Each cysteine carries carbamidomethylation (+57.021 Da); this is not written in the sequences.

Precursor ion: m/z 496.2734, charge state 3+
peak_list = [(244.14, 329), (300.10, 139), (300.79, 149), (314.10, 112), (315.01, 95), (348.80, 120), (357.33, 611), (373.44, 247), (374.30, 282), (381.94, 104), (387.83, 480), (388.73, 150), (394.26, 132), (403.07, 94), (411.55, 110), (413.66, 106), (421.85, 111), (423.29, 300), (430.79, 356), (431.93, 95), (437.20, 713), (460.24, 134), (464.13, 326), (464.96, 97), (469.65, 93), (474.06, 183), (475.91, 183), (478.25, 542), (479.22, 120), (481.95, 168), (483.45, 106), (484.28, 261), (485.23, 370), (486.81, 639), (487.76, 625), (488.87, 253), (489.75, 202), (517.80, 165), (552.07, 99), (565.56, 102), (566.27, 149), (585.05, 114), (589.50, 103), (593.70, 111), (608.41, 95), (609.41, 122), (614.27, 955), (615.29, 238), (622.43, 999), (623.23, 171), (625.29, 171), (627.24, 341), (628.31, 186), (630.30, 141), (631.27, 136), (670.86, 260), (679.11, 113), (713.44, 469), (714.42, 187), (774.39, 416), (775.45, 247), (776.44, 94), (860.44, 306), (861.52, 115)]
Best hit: IHNVYFVEQIPK
Estimated probability: 0.99
Modifications: none; Precursor error: +0.2 ppm; Explained intensity: 52%; Bonds covered: 8 of 11; From protein: 4-coumarate--CoA ligase (KP509_12G038600, A0A8T2TK99); Taxon: Ceratopteris richardii; Order not shown by the fragments: I1-V4
Annotation: y2 at 244.14; b5++ at 314.10; y6++ or y3 at 357.33; b6++ at 387.83; y7++ at 430.79; b7++ at 437.20; b4 at 464.13; b4 M+1 at 464.96; y4 at 485.23; b9++ at 566.27; y5 at 614.27; y5 M+1 at 615.29; b10++ at 622.43; b5 at 627.24; b5 M+1 at 628.31; b11++ at 670.86; y6 at 713.44; y6 M+1 at 714.42; b6 at 774.39; b6 M+1 at 775.45; y7 at 860.44; y7 M+1 at 861.52

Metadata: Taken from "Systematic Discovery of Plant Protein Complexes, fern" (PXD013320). The specimen is from Ceratopteris richardii. The sample: run type: fraction series; material: frond extract; extract: native extract, size exclusion chromatography. Protein cleavage by trypsin. Instrument: Orbitrap Fusion. Expect fragment mass errors of up to 0.5 m/z.